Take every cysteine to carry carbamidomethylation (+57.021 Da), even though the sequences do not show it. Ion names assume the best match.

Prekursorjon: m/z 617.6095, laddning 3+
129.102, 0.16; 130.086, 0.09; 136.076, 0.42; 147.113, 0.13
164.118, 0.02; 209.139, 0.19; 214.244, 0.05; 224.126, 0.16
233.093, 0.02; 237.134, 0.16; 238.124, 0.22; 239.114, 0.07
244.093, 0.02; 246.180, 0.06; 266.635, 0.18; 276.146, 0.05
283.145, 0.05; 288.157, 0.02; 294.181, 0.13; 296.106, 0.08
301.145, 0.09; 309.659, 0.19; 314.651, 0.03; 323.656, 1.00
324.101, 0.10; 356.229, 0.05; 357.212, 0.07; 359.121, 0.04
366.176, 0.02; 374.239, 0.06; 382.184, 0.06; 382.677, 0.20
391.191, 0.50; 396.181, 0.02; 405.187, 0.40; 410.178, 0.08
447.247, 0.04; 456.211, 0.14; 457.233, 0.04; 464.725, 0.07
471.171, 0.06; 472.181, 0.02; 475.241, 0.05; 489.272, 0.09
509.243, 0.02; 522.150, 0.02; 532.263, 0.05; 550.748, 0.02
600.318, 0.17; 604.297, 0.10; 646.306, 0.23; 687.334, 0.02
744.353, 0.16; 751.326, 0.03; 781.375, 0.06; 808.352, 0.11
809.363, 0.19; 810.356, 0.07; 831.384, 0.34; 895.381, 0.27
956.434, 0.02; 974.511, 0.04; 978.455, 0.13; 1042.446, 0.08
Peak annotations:
y1: 147.113
y2: 246.180
y3: 374.239
y4: 489.272
y5: 604.297
y6: 751.326
y7: 808.352
y8: 895.381
y9: 1042.446
b2: 237.134
b4: 475.241
b4^2: 238.124
b5: 532.263
b5^2: 266.635
b6: 646.306
b6^2: 323.656
b7: 809.363
b7^2: 405.187
b8: 956.434
b10^2: 550.748
y1-18: 129.102
y1-17: 130.086
y3-18: 356.229
y3-17: 357.212
y6-64: 687.334
y7-64: 744.353
y8-64: 831.384
y9-64: 978.455
b4-18: 457.233
b6-18^2: 314.651
b7-18^2: 396.181
a2: 209.139
a4: 447.247
a7: 781.375
int TH: 239.114
int DQ: 244.093
int DDQ: 359.121
int THGN: 410.178
immonium Y: 136.076
Candidate peptides: {"HVTHGNYFSGM[Oxidation]DDQVK": "99%"}
Monoisotopic mass: 1849.8053 Da
Mass error: +0.7 ppm
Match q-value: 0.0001
Protein's organism: Dreissena polymorpha
Precursor neutral mass: 1849.807 Da
Order not fixed by the main ion series: H1-V2, T3-H4

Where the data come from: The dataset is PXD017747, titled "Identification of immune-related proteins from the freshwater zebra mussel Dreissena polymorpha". This sample is of Dreissena polymorpha origin. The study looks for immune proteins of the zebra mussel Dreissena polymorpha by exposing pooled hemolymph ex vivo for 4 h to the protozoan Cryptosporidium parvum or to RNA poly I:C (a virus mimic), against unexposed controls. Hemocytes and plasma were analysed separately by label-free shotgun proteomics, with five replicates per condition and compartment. Protein cleavage by trypsin. Data acquired on Q Exactive HF.